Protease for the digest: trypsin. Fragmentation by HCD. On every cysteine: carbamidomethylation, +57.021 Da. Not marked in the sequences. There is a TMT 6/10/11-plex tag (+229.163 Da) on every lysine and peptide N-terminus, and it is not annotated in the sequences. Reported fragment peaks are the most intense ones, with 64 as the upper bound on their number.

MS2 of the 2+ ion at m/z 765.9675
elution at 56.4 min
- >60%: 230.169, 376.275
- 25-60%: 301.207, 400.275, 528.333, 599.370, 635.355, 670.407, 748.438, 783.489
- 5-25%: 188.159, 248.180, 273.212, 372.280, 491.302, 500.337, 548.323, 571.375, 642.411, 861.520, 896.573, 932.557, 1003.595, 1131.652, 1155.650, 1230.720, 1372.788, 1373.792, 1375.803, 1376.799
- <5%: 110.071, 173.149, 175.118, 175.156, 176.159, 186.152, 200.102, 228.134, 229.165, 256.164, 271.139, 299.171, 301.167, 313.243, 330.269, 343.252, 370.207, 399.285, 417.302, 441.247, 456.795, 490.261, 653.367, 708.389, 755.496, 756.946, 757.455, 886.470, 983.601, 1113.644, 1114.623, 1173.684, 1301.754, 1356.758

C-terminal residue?
Lysine [K].

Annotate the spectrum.
376.275  y1 +K
491.302  y2 +D
548.323  y3 +G
635.355  y4 +S
748.438  y5 +L
861.520  y6 +I
932.557  y7 +A
1003.595  y8 +A
1131.652  y9 +Q
1230.720  y10 +V
301.207  b1 +A
400.275  b2 +V
528.333  b3 +Q
599.370  b4 +A
670.407  b5 +A
783.489  b6 +I
896.573  b7 +L
983.601  b8 +S
1155.650  b10 +GD
1113.644  y9-H2O
1114.623  y9-NH3
273.212  a1
372.280  a2
500.337  a3
571.375  a4
642.411  a5
755.496  a6
757.455  p-NH3²⁺
200.102  internal-QA
228.134  internal-VQ
256.164  internal-AAI
271.139  internal-QAA
299.171  internal-VQA
370.207  internal-VQAA
230.169  cleaved tag

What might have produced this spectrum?
AVQAAILSGDK
Conf.: 99%

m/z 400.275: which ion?
The ion observed at m/z 400.275 is b2. It represents the first 2 residues (AV), charge 1+.

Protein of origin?
Heat shock cognate 71 kDa protein (HSPA8, P11142, Homo sapiens), residues 374 to 384 (other genes whose proteins hold it: 1).